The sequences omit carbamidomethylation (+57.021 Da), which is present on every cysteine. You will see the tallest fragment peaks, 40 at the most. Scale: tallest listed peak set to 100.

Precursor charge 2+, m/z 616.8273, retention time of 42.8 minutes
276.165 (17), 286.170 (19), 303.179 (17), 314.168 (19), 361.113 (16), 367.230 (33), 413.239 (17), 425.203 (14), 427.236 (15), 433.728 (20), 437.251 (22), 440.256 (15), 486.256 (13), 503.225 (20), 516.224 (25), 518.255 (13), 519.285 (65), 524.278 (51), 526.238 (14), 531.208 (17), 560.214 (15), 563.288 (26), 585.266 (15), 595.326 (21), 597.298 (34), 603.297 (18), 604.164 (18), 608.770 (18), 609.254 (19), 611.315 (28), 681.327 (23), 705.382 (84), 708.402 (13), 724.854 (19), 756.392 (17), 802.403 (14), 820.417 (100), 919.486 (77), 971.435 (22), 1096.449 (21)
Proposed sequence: EAIVDSVSGVTR
Conf.: good, 90%
Also possible: none close
Calculated mass: 1231.6408 Da
Share of listed intensity explained: 43%
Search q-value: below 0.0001
Protein match: GTPase Der (der, A5FIR0)
Species: Flavobacterium johnsoniae
Measured neutral mass: 1231.640 Da
Fragment annotation: y2 at 276.165, a3 at 286.170, b3 at 314.168, b4 at 413.239, y5 at 519.285, b6-H2O at 597.298, y7 at 705.382, y8-H2O at 802.403, y8 at 820.417, y9 at 919.486

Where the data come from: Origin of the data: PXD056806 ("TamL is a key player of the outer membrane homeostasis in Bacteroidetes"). The sample was sourced from Flavobacterium johnsoniae. Sample conditions: medium: CYE medium. The proteins had been digested by trypsin. Note that the instrument was timsTOF Pro.